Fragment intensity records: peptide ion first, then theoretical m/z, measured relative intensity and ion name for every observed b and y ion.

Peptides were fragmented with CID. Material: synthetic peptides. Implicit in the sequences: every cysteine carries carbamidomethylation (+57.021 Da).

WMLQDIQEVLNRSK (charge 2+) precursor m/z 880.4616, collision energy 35
318.1271:18 b2; 390.2459:9 y3; 431.2112:8 b3;
487.2749:13 y8^2; 504.2889:29 y4; 543.8170:13 y9^2;
559.2697:8 b4; 601.3304:18 y10^2; 617.3729:54 y5;
665.3597:12 y11^2; 674.2966:19 b5; 716.4413:40 y6;
721.9017:100 y12^2; 763.8928:7 b12^2; 787.3807:41 b6;
807.4089:26 b13^2; 845.4839:38 y7; 915.4393:8 b7;
973.5425:59 y8; 1044.4819:8 b8; 1086.6266:74 y9;
1143.5503:11 b9; 1201.6536:47 y10; 1256.6344:8 b10;
1329.7122:25 y11; 1370.6772:2 b11; 1442.7961:16 y12;
1526.7784:7 b12; 1613.8104:5 b13

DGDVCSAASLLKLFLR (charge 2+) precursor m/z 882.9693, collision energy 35
288.0826:7 b3; 387.1510:4 b4; 435.2714:12 y3;
495.3289:1 y8^2; 547.1817:3 b5; 548.3555:18 y4;
566.3661:2 y10^2; 609.8821:5 y11^2; 634.2137:2 b6;
665.8372:2 b13^2; 676.4504:19 y5; 689.8974:35 y12^2;
705.2509:5 b7; 739.4316:80 y13^2; 776.2880:9 b8;
789.5345:15 y6; 795.9135:2 b15^2; 796.9451:5 y14^2;
825.4558:100 y15^2; 863.3199:4 b9; 902.6186:12 y7;
976.4041:2 b10; 989.6506:36 y8; 1060.6877:47 y9;
1089.4882:6 b11; 1131.7249:19 y10; 1217.5830:2 b12;
1218.7568:26 y11; 1330.6671:9 b13; 1378.7875:21 y12;
1477.7356:4 b14; 1590.8196:4 b15; 1592.8829:1 y14

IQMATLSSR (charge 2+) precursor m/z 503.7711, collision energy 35
242.1499:36 b2; 262.1510:2 y2; 349.1830:9 y3;
373.1904:9 b3; 444.2275:6 b4; 447.2291:13 y8^2;
462.2671:7 y4; 545.2752:2 b5; 563.3148:13 y5;
634.3519:22 y6; 658.3593:4 b6; 765.3923:100 y7;
893.4509:1 y8

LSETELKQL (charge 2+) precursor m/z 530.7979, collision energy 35
201.1234:24 b2; 251.1734:4 y4^2; 260.1605:33 y2;
315.6947:2 y5^2; 330.1660:8 b3; 366.2185:2 y6^2;
388.2554:54 y3; 401.2213:9 b7^2; 430.7398:9 y7^2;
431.2137:22 b4; 465.2505:100 b8^2; 474.2558:31 y8^2;
501.3395:56 y4; 560.2562:30 b5; 630.3821:35 y5;
673.3403:47 b6; 731.4298:66 y6; 801.4352:98 b7;
860.4724:59 y7; 929.4938:78 b8; 947.5044:29 y8

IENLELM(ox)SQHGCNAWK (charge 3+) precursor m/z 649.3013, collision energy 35
243.1339:8 b2; 357.1768:5 b3; 470.2609:3 b4;
544.2405:2 y9^2; 599.3035:3 b5; 617.7582:9 y10^2;
674.3003:19 y11^2; 738.8215:32 y12^2; 795.3636:15 y13^2;
852.3851:100 y14^2; 916.9064:15 y15^2

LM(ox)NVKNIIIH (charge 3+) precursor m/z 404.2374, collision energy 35
156.0768:65 y1; 248.1681:10 y4^2; 261.1267:13 b2;
269.1608:16 y2; 301.6702:13 b5^2; 305.1896:10 y5^2;
358.6916:16 b6^2; 369.2371:35 y6^2; 375.1697:10 b3;
382.2449:100 y3; 415.2336:6 b7^2; 418.7713:6 y7^2;
471.7757:19 b8^2; 474.2381:32 b4; 475.7927:74 y8^2;
495.3289:23 y4; 528.3177:16 b9^2; 549.3104:65 y9^2;
602.3331:16 b5; 609.3719:29 y5; 716.3760:6 b6;
942.5441:6 b8

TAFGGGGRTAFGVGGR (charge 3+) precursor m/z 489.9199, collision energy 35
145.0846:2 y3^2; 173.0921:6 b2; 289.1619:2 y3;
296.6637:1 y6^2; 320.1605:3 b3; 377.1819:1 b4;
434.2034:1 b5; 438.7198:4 b10^2; 445.2518:4 y5;
512.2540:3 b11^2; 517.7781:4 y11^2; 546.2889:10 y12^2;
574.7996:37 y13^2; 590.2989:4 b13^2; 592.3202:5 y6;
648.3338:100 y14^2; 683.8524:2 y15^2

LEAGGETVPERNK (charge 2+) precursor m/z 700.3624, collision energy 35
243.1339:3 b2; 261.1557:1 y2; 314.1711:2 b3;
417.2568:7 y3; 515.2698:9 y9^2; 543.7805:8 y10^2;
546.2994:2 y4; 557.2566:4 b6; 570.2882:4 b11^2;
579.2991:57 y11^2; 627.3097:4 b12^2; 643.3522:100 y5;
643.8204:34 y12^2; 658.3043:3 b7; 742.4206:10 y6;
757.3727:9 b8; 843.4683:19 y7; 972.5109:4 y8;
983.4680:2 b10; 1029.5323:5 y9; 1086.5538:5 y10;
1139.5691:3 b11; 1157.5909:8 y11; 1253.6121:3 b12

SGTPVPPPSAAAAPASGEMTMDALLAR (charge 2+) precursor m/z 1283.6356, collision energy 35
543.3613:5 y5; 891.4570:3 b10; 962.4942:3 b11;
965.9717:5 y20^2; 1014.4980:13 y21^2; 1021.5169:3 y9;
1033.5312:5 b12; 1063.0244:100 y22^2; 1104.5684:16 b13;
1462.7029:45 y14; 1533.7400:13 y15; 1604.7771:8 y16;
1675.8142:8 y17; 1676.7948:5 b19; 1930.9362:3 y20

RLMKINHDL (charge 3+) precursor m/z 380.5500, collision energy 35
132.1019:9 y1; 135.5999:7 b2^2; 201.1201:8 b3^2;
247.1288:17 y2; 270.1924:8 b2; 306.1610:13 y5^2;
321.7096:16 b5^2; 370.2085:6 y6^2; 384.1878:2 y3;
401.2329:20 b3; 447.2605:88 b7^2; 492.2708:2 y8^2;
498.2307:19 y4; 504.7740:100 b8^2; 529.3279:28 b4;
611.3148:12 y5; 642.4120:1 b5; 739.4097:2 y6;
756.4549:2 b6

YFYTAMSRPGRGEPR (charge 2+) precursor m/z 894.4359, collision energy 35
272.1717:7 y2; 458.2358:4 y4; 559.2604:1 b9^2;
646.2871:3 b5; 665.8217:3 b11^2; 694.3324:1 b12^2;
758.8537:23 b13^2; 768.4111:12 y7; 777.3276:1 b6;
807.3801:13 b14^2; 864.3597:100 b7; 1020.4608:9 b8;
1142.5847:2 y10; 1330.6361:3 b11; 1387.6576:6 b12;
1516.7002:11 b13; 1613.7529:2 b14

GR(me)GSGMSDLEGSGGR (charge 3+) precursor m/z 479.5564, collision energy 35
232.1404:3 y2; 281.6326:2 y6^2; 289.1619:15 y3;
338.1747:7 y7^2; 372.1990:3 b4; 376.1939:10 y4;
381.6636:7 b8^2; 395.6881:3 y8^2; 429.2205:20 b5;
433.2154:78 y5; 438.2056:48 b9^2; 439.2041:17 y9^2;
502.7269:100 b10^2; 531.2377:14 b11^2; 533.2351:2 y11^2;
560.2609:4 b6; 562.2579:39 y6; 574.7537:23 b12^2;
603.2644:4 b13^2; 605.2618:5 y13^2; 631.7751:1 b14^2;
647.2930:24 b7; 675.3420:3 y7; 690.3203:1 y14^2;
762.3199:7 b8; 875.4040:4 b9

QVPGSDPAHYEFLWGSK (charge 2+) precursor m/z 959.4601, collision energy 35
477.2456:2 y4; 584.2675:1 b6; 590.3297:1 y5;
667.8300:18 y11^2; 725.3435:1 y12^2; 737.3981:3 y6;
845.8966:100 y15^2; 866.4407:3 y7; 1029.5040:5 y8;
1166.5629:3 y9; 1334.6528:20 y11; 1690.7860:5 y15